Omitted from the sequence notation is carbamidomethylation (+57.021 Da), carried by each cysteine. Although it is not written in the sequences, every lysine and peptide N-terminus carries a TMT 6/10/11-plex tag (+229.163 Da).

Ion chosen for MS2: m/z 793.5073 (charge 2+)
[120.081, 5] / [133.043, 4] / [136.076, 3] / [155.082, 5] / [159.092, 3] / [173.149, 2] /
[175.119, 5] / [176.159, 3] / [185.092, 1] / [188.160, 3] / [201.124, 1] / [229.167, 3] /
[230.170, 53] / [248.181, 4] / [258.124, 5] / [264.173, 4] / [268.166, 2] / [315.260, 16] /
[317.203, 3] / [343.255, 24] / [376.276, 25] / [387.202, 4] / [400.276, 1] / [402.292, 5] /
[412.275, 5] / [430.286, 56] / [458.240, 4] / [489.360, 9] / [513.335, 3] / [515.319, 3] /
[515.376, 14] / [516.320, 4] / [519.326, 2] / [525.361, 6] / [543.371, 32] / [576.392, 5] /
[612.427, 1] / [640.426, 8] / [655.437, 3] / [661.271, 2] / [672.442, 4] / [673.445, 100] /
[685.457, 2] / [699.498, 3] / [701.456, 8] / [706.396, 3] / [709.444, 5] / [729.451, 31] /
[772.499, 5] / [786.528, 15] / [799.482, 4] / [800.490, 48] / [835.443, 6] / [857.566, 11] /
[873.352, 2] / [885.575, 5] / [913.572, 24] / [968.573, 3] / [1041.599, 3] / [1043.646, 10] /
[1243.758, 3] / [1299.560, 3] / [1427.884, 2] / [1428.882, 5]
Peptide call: LSIWAIPSLK
Probability correct: 99%
Other possibilities: n/a
Explained intensity: 81%; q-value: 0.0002; From protein: NBAS subunit of NRZ tethering complex (NBAS, A2RRP1); Protein positions: 342-351; Taxon: Homo sapiens; Stretches of unproven order: none
Peak assignments:
[120.081, 5] (?) / [133.043, 4] (?) / [136.076, 3] (?) / [155.082, 5] (?) / [159.092, 3] (immonium W) / [173.149, 2] (?) /
[175.119, 5] (?) / [176.159, 3] (?) / [185.092, 1] (int PS) / [188.160, 3] (?) / [201.124, 1] (int SI) / [229.167, 3] (?) /
[230.170, 53] (intact tag) / [248.181, 4] (?) / [258.124, 5] (int WA) / [264.173, 4] (?) / [268.166, 2] (?) / [315.260, 16] (a1) /
[317.203, 3] (?) / [343.255, 24] (b1) / [376.276, 25] (y1) / [387.202, 4] (int SIW) / [400.276, 1] (?) / [402.292, 5] (a2) /
[412.275, 5] (b2-H2O) / [430.286, 56] (b2) / [458.240, 4] (int SIWA) / [489.360, 9] (y2) / [513.335, 3] (?) / [515.319, 3] (?) /
[515.376, 14] (a3) / [516.320, 4] (?) / [519.326, 2] (?) / [525.361, 6] (b3-H2O) / [543.371, 32] (b3) / [576.392, 5] (y3) /
[612.427, 1] (?) / [640.426, 8] (?) / [655.437, 3] (y4-H2O) / [661.271, 2] (?) / [672.442, 4] (?) / [673.445, 100] (y4) /
[685.457, 2] (?) / [699.498, 3] (?) / [701.456, 8] (a4) / [706.396, 3] (?) / [709.444, 5] (?) / [729.451, 31] (b4) /
[772.499, 5] (?) / [786.528, 15] (y5) / [799.482, 4] (?) / [800.490, 48] (b5) / [835.443, 6] (?) / [857.566, 11] (y6) /
[873.352, 2] (?) / [885.575, 5] (a6) / [913.572, 24] (b6) / [968.573, 3] (?) / [1041.599, 3] (?) / [1043.646, 10] (y7) /
[1243.758, 3] (y9) / [1299.560, 3] (?) / [1427.884, 2] (?) / [1428.882, 5] (?)

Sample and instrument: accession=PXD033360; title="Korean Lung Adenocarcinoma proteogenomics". This sample is of Homo sapiens origin. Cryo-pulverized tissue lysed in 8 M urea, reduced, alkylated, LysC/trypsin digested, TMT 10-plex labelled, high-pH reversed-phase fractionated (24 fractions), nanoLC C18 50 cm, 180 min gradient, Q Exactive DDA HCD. Experimental condition: material: lung tissue; clinical group: never-smoker lung adenocarcinoma without EGFR or ALK alteration; extract: tryptic peptides, high-pH reversed-phase fraction, global proteome; fraction: 13. Digestion enzyme: trypsin. Tandem mass spectra were obtained on Q Exactive by means of HCD fragmentation.